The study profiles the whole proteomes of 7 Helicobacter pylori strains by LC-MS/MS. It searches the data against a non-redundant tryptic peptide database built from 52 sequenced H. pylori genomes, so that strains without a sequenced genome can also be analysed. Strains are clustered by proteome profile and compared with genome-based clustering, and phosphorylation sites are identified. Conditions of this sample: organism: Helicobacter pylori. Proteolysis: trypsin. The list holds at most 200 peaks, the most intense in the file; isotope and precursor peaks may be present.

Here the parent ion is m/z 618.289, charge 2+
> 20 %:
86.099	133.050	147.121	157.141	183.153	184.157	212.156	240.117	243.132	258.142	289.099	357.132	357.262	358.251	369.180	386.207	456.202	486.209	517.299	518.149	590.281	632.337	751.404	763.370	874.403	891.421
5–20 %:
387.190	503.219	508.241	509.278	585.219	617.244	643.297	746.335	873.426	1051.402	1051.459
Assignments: imm(L/I) 86.099 | y2-NH3 258.142 | y3-H2O 386.207 | y3-NH3 387.190 | b4-NH3 456.202 | y4 517.299 | y5 632.337 | y6-NH3 746.335 | y6 763.370 | y7-H2O 873.426 | y7-NH3 874.403 | y7 891.421 | y8 1051.459
Best candidate: LAC(+57.02)QMDIEQK (high)
Modifications: carbamidomethylation on C3
Monoisotopic mass: 1234.5686 Da
Matched intensity: 40%
Protein's organism: Helicobacter pylori
Stretches of unproven order: L1-A2, I7-K10